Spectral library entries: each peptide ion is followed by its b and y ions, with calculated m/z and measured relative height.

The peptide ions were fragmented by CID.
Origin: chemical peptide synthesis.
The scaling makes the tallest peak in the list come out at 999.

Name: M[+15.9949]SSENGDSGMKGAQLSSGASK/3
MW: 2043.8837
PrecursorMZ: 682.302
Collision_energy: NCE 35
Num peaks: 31
235.0747 80 b2
322.1067 20 b3
362.2034 20 y4
389.2087 10 y8^2
449.2354 40 y5
451.1493 20 b4
517.2855 80 y11^2
536.2675 170 y6
565.1923 40 b5
570.7184 20 b11^2
582.8057 30 y12^2
599.2292 10 b12^2
611.3165 110 y13^2
622.2137 40 b6
634.7477 70 b13^2
649.3515 290 y7
654.8325 599 y14^2
698.7770 20 b14^2
712.3459 70 y15^2
737.2407 70 b7
740.8566 310 y16^2
755.3190 20 b15^2
777.4101 70 y8
797.8781 270 y17^2
798.8351 240 b16^2
842.3511 10 b17^2
848.4472 30 y9
862.3994 360 y18^2
905.9154 999 y19^2
949.8964 240 b20^2
1012.3347 20 b10

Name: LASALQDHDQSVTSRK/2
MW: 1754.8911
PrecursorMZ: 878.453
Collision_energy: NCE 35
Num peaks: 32
272.1605 10 b3
303.2139 20 y2
343.1976 50 b4
390.2459 50 y3
456.2816 50 b5
491.2936 140 y4
529.2729 60 y9^2
584.3402 30 b6
586.7864 40 y10^2
590.3621 50 y5
633.3097 30 b12^2
650.8157 40 y11^2
677.3940 230 y6
699.3672 240 b7
707.3577 130 y12^2
727.3495 20 b14^2
742.8762 120 y13^2
786.3923 310 y14^2
805.4526 999 y7
821.9108 90 y15^2
836.4261 130 b8
920.4796 190 y8
951.4531 649 b9
1057.5385 959 y9
1079.5116 150 b10
1166.5437 70 b11
1172.5654 350 y10
1265.6121 140 b12
1300.6240 170 y11
1366.6598 40 b13
1413.7081 60 y12
1453.6918 10 b14

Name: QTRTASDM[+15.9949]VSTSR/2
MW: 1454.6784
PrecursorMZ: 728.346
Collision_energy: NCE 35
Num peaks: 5
613.7933 10 y11^2
664.3171 10 y12^2
696.3345 999 y6
760.3584 120 b7
1006.4622 10 b9

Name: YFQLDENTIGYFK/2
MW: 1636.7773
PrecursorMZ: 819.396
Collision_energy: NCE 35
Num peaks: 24
294.1812 220 y2
311.1390 110 b2
439.1976 360 b3
457.2445 200 y3
514.2660 849 y4
552.2817 180 b4
627.3501 200 y5
664.3301 490 y11^2
667.3086 210 b5
728.3978 170 y6
737.8643 120 y12^2
796.3512 140 b6
842.4407 320 y7
910.3941 50 b7
971.4833 410 y8
1011.4418 90 b8
1086.5103 999 y9
1124.5259 260 b9
1181.5474 140 b10
1199.5942 819 y10
1327.6528 440 y11
1344.6107 220 b11
1474.7213 50 y12
1491.6791 70 b12

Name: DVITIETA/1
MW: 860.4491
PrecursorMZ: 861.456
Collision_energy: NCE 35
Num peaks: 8
328.1867 20 b3
429.2344 120 b4
433.2293 40 y4
534.2770 100 y5
542.3184 270 b5
647.3610 120 y6
671.3610 759 b6
772.4087 999 b7

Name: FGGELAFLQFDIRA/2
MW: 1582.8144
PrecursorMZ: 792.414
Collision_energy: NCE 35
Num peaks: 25
246.1561 60 y2
262.1186 10 b3
359.2401 220 y3
391.1612 50 b4
474.2671 180 y4
504.2453 90 b5
505.2769 30 y8^2
575.2824 220 b6
597.3375 10 y10^2
621.3355 360 y5
661.8588 40 y11^2
690.3695 50 y12^2
718.8802 10 y13^2
722.3508 290 b7
747.8906 999 b13^2
749.3940 739 y6
835.4349 260 b8
862.4781 480 y7
963.4935 220 b9
1009.5466 619 y8
1080.5836 400 y9
1110.5619 130 b10
1193.6677 100 y10
1225.5887 180 b11
1338.6729 120 b12

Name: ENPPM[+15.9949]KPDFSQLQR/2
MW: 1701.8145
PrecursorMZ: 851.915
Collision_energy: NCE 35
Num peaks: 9
631.3522 32 y5
681.8453 42 y11^2
730.3718 999 y12^2
778.4206 147 y6
787.3932 147 y13^2
925.4084 42 b8
990.5003 252 y8
1118.5953 32 y9
1362.6835 32 y11

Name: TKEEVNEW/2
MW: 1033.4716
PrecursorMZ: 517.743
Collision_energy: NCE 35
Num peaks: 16
205.0972 476 y1
230.1499 186 b2
244.6212 23 b4^2
334.1397 105 y2
351.1768 12 b6^2
359.1925 105 b3
415.6982 128 b7^2
448.1827 500 y3
467.2193 23 y7^2
488.2351 267 b4
547.2511 186 y4
587.3035 732 b5
676.2937 81 y5
701.3464 209 b6
805.3363 325 y6
830.3890 999 b7

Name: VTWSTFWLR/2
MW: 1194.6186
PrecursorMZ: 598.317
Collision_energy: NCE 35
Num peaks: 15
175.1190 30 y1
201.1234 150 b2
288.2030 130 y2
387.2027 30 b3
474.2823 310 y3
498.2585 999 y7^2
548.7823 160 y8^2
575.2824 90 b5
621.3508 320 y4
722.3984 340 y5
809.4304 410 y6
908.4301 50 b7
995.5098 829 y7
1021.5142 80 b8
1096.5575 30 y8

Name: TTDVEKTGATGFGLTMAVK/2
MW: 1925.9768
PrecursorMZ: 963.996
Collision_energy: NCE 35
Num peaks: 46
317.2183 29 y3
318.1296 87 b3
417.1980 58 b4
448.2588 116 y4
452.2245 29 b9^2
502.7484 58 b10^2
512.7784 43 y10^2
546.2406 159 b5
548.2970 29 y11^2
549.3065 246 y5
576.8077 43 y12^2
604.7933 43 b12^2
627.3315 29 y13^2
633.3041 58 b13^2
662.3906 72 y6
674.3356 116 b6
691.3790 217 y14^2
719.4120 217 y7
740.3699 87 b15^2
755.9003 87 y15^2
775.3832 405 b7
805.8901 434 b16^2
832.4047 246 b8
841.4087 203 b17^2
862.9480 217 y17^2
866.4804 116 y8
890.9429 101 b18^2
903.4418 290 b9
913.4719 101 y18^2
923.5019 666 y9
1004.4895 145 b10
1024.5496 391 y10
1061.5110 232 b11
1095.5867 232 y11
1152.6082 811 y12
1208.5793 72 b12
1253.6559 999 y13
1265.6008 87 b13
1378.6849 72 b14
1381.7509 261 y14
1479.7325 72 b15
1510.7933 130 y15
1609.8618 29 y16
1610.7731 29 b16
1681.8102 43 b17
1780.8785 58 b18

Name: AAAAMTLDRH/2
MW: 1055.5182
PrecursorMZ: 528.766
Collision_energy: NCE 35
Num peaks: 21
156.0768 130 y1
214.1186 200 b3
285.1557 200 b4
312.1779 400 y2
321.1719 20 y5^2
386.6922 140 y6^2
416.1962 140 b5
422.2107 430 y7^2
427.2048 330 y3
451.2317 50 b9^2
457.7293 999 y8^2
493.2478 270 y9^2
517.2439 80 b6
540.2889 360 y4
630.3279 60 b7
641.3365 959 y5
745.3549 140 b8
772.3770 739 y6
843.4141 210 y7
901.4560 579 b9
914.4512 120 y8

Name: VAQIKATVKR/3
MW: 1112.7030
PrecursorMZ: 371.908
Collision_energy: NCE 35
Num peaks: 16
171.1128 170 b2
175.1190 40 y1
252.1686 10 y4^2
287.6872 30 y5^2
299.1714 50 b3
303.2139 80 y2
351.7347 100 y6^2
356.7213 30 b7^2
402.2823 20 y3
408.2767 250 y7^2
412.2554 10 b4
472.3060 809 y8^2
503.3300 20 y4
507.8246 999 y9^2
574.3671 40 y5
702.4621 20 y6

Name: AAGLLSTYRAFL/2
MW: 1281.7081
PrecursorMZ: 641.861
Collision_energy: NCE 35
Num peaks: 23
200.1030 30 b3
279.1703 100 y2
313.1870 160 b4
350.2074 40 y3
426.2711 300 b5
467.2613 60 b9^2
485.7715 40 y8^2
502.7798 200 b10^2
506.3085 150 y4
513.3031 70 b6
542.3135 20 y9^2
570.8242 60 y10^2
576.3140 999 b11^2
614.3508 90 b7
669.3719 260 y5
770.4196 260 y6
777.4141 30 b8
857.4516 859 y7
933.5153 210 b9
970.5356 450 y8
1004.5524 440 b10
1140.6411 30 y10
1151.6207 60 b11

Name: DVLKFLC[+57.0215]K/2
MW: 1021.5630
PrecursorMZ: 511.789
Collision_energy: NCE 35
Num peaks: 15
147.1128 20 y1
215.1026 320 b2
307.1435 200 y2
328.1867 90 b3
348.1991 80 y5^2
404.7411 879 y6^2
420.2275 170 y3
454.2753 519 y7^2
456.2816 60 b4
567.2960 999 y4
603.3501 100 b5
695.3909 739 y5
716.4341 160 b6
808.4750 759 y6
876.4648 150 b7